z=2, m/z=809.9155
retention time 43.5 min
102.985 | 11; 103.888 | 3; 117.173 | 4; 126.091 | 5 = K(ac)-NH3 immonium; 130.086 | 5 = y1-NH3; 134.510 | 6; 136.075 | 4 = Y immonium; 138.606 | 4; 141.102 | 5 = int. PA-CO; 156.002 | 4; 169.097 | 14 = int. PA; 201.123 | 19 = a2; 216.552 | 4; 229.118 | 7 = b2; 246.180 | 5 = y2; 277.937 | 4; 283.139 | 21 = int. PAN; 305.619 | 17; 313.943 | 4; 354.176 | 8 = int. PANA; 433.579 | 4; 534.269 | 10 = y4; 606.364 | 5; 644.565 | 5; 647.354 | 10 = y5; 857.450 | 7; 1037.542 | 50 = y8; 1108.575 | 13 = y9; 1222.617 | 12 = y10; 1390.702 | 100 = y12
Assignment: VEPANAGK(ac)YIC(cam)QVK
Confidence: 0.99
Modifications: acetylation on K8 and carbamidomethylation on C11 | Calculated monoisotopic mass: 1617.8185 Da | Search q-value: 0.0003 | Protein: Titin (Ttn, A2ASS6) | Taxon: Mus musculus | Neutral mass: 1617.816 Da | Stretches of unproven order: V1-E2, P3-A4, G7-Y9, C11-Q12, V13-K14

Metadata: Sample species: Mus musculus. Conditions of this sample: genotype: PABPN1 knockdown (shRNA); extract: acetyl-lysine peptide enrichment. The proteins were cleaved with trypsin. Data acquired on Q Exactive.